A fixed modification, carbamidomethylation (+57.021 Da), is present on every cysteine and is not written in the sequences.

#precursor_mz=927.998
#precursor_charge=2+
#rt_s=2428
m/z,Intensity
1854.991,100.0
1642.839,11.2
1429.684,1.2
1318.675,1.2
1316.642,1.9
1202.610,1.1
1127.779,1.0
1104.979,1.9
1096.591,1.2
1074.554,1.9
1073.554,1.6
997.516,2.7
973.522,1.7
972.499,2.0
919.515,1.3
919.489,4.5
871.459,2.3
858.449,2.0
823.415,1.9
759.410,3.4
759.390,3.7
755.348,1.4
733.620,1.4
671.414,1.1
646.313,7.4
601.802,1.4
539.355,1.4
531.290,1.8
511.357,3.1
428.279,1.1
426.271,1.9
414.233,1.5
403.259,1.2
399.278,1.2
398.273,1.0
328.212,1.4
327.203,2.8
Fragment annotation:
327.203  b4
398.273  a5
426.271  b5
511.357  a6
531.290  y5
539.355  b6
646.313  y6
759.390  y7
871.459  y17++
919.489  precursor-NH3++
972.499  y9
997.516  b10
1073.554  y10
1074.554  y10 isotope
1096.591  b11
1316.642  y12
1642.839  y16
1854.991  precursor
First choice: IVGGVLDQTNVLDEAGVR
Confidence: 0.99
Elemental formula: C79H135N23O28
Monoisotopic mass: 1853.9847 Da
Explained intensity: 84%
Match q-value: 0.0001
Organism: Caulobacter vibrioides

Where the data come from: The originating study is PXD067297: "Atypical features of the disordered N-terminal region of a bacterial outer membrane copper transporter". Source species: Caulobacter vibrioides NA1000. The sample: strain: NA1000; medium: PYE. The sample was digested using trypsin. Instrument: timsTOF Pro.